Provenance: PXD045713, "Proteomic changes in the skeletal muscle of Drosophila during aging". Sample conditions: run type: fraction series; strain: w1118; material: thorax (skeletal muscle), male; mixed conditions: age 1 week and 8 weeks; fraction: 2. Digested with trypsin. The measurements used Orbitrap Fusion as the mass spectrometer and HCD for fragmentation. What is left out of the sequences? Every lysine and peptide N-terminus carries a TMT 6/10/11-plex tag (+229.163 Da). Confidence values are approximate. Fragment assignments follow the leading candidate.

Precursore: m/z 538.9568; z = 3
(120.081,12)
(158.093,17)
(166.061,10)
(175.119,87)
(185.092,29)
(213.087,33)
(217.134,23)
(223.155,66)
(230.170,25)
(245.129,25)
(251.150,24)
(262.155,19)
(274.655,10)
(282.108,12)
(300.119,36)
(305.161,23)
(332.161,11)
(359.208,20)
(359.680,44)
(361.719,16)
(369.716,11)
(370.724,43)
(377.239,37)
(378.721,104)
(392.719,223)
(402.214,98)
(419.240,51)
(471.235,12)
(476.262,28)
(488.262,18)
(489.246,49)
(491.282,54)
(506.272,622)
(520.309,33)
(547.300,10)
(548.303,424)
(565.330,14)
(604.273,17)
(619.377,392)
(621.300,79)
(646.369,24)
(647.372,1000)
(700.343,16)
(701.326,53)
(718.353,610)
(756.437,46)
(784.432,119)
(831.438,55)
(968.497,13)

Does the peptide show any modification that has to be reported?
No reportable modification.

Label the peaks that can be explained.
y1 +R at 175.119, y3 +PF at 419.240, y4 +S at 506.272, y5 +D at 621.300, y6 +P at 718.353, y6^2 at 359.680, y7 +I at 831.438, y8 +H at 968.497, b1 +F at 377.239, b2 +N at 491.282, b3 +G at 548.303, b4 +V at 647.372, b5 +H at 784.432, b5^2 at 392.719, y1-NH3 at 158.093, y2-NH3 at 305.161, y3-NH3 at 402.214, y4-H2O at 488.262, y4-NH3 at 489.246, y4-NH3^2 at 245.129, y5-NH3 at 604.273, y6-H2O at 700.343, y6-NH3 at 701.326, a3 at 520.309, a4 at 619.377, a5 at 756.437, internal SP at 185.092, internal PD at 213.087, internal HI-CO at 223.155, internal HI at 251.150, internal PDS-H2O at 282.108, internal PDS at 300.119, internal SPF at 332.161, immonium F at 120.081, tag ion at 230.170

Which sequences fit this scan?
  FNGVHIPDSPFR, 99%

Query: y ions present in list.
y1, y3, y4, y5, y6, y7 and y8.

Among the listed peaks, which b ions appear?
b1, b2, b3, b4 and b5.